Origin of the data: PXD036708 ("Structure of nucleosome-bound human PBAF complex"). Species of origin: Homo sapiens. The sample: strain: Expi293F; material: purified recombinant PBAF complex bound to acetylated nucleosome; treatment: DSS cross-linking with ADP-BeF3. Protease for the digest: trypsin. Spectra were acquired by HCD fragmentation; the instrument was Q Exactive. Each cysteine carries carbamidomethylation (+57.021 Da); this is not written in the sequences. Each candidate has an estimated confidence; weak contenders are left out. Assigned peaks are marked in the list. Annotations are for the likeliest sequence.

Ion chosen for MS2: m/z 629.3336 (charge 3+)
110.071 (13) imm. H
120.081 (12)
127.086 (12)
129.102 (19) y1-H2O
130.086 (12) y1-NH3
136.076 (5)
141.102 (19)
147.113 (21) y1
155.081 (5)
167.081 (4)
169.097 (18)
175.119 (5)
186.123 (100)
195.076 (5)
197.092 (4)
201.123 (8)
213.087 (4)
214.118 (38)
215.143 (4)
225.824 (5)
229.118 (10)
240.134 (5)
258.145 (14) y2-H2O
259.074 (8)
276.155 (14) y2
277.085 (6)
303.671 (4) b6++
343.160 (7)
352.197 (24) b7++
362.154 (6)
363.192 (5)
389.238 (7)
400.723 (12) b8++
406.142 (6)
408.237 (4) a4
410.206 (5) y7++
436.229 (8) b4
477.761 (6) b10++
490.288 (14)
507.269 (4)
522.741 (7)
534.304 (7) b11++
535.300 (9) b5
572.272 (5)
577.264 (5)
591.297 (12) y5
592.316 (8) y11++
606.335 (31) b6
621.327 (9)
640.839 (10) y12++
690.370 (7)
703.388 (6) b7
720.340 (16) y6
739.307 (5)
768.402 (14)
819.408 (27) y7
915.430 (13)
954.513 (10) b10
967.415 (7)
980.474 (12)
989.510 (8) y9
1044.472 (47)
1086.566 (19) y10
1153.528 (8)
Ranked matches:
* VAQHVAPPPGIVEIDSEK | 90%
PTMs: none | Error: -8.2 ppm | Bond coverage: 12 of 17 | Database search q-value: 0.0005 | Protein match: AT-rich interactive domain-containing protein 2 (ARID2, Q68CP9) | Location: 505-522 | Precursor neutral mass: 1884.979 Da | Peptide ends: one end was not made by the enzyme | Residues whose order the peaks leave open: V1-H4, I14-S16